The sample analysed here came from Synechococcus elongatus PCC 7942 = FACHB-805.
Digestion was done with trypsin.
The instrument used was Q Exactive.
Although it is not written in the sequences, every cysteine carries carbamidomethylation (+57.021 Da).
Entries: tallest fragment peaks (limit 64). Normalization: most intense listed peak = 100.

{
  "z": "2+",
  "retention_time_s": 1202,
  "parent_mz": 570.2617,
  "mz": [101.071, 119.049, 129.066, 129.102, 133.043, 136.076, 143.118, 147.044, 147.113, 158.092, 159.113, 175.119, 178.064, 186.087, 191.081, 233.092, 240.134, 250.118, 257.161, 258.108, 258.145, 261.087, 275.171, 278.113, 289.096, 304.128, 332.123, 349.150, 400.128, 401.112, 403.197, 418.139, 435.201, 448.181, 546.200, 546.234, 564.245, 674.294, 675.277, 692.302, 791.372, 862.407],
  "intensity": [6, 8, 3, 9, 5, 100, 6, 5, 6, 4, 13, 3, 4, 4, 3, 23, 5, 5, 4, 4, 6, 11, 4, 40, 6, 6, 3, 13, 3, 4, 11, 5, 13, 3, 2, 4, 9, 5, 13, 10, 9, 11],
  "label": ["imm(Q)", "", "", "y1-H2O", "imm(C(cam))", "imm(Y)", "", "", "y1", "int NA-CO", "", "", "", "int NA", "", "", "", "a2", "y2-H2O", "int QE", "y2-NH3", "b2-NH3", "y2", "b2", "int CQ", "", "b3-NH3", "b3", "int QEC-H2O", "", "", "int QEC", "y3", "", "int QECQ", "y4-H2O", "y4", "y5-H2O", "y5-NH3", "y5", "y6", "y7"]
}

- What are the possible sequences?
  YNAVQECQK
Confidence: 99%

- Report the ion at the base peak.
  The ion at m/z 136.076 is imm(Y), corresponding to the immonium ion of tyrosine.